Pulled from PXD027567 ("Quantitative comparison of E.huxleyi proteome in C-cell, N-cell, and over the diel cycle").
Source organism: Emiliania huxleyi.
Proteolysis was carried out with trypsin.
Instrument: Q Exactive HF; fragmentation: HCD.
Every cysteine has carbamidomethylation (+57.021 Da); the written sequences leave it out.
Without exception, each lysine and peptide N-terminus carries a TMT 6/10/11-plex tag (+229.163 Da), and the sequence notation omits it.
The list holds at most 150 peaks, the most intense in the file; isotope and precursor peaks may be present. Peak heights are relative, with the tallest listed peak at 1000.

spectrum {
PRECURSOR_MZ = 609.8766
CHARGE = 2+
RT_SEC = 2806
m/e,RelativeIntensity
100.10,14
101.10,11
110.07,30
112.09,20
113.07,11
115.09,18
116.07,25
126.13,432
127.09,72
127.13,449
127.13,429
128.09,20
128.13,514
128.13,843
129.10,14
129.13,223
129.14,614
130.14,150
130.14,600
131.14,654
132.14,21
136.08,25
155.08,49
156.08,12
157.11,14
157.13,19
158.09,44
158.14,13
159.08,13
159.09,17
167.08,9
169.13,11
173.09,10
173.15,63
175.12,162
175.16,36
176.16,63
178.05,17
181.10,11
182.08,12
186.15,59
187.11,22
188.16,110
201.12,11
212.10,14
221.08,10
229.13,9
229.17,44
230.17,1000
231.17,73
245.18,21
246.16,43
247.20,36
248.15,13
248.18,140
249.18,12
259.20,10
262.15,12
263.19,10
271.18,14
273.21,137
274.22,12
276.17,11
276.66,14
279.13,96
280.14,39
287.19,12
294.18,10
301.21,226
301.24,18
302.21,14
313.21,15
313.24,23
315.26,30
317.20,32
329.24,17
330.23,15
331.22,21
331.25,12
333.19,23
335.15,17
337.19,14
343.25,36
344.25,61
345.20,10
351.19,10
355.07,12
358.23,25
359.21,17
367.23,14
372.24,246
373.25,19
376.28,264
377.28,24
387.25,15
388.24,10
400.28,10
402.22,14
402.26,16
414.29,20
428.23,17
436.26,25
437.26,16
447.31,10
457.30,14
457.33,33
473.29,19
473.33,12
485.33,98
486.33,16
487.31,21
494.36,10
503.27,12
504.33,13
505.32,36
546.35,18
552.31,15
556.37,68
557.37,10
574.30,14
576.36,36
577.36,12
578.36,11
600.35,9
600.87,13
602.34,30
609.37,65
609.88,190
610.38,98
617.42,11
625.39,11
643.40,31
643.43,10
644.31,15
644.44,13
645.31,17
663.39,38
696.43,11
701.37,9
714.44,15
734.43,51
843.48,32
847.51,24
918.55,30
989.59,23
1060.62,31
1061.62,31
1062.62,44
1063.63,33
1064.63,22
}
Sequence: AAIASAEK
Conf.: very strong
Molecular formula: C48[13C]8H97N11[15N]2O16
Monoisotopic mass: 1217.7385 Da
Intensity explained: 75%
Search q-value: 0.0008
Order not fixed by the main ion series: none
Interpreted peaks: cleaved tag at 230.17 | reporter at 128.13 | reporter at 131.14 | reporter at 129.14 | reporter at 130.14 | reporter at 128.13 | reporter at 127.13 | reporter at 126.13 | reporter at 127.13 | y1 at 376.28 | b2 at 372.24 | b1 at 301.21 | reporter at 129.13 | parent 2+ at 609.88 | reporter at 130.14 | a1 at 273.21 | b3 at 485.33 | parent 2+ iso1 at 610.38 | cleaved tag iso1 at 231.17 | b4 at 556.37 | a2 at 344.25 | y5 at 734.43 | y4 at 663.39 | y2 at 505.32 | y3 at 576.36 | a3 at 457.33 | b7 at 843.48 | b5 at 643.40 | y7 at 918.55 | y1 iso1 at 377.28 | y6 at 847.51 | y2-H2O at 487.31 | reporter iso1 at 132.14 | b2 iso1 at 373.25 | b3 iso1 at 486.33 | b6 at 714.44 | b1 iso1 at 302.21 | parent-H2O 2+ at 600.87 | y3 iso1 at 577.36 | a1 iso1 at 274.22 | b5-H2O at 625.39 | b6-H2O at 696.43 | b4 iso1 at 557.37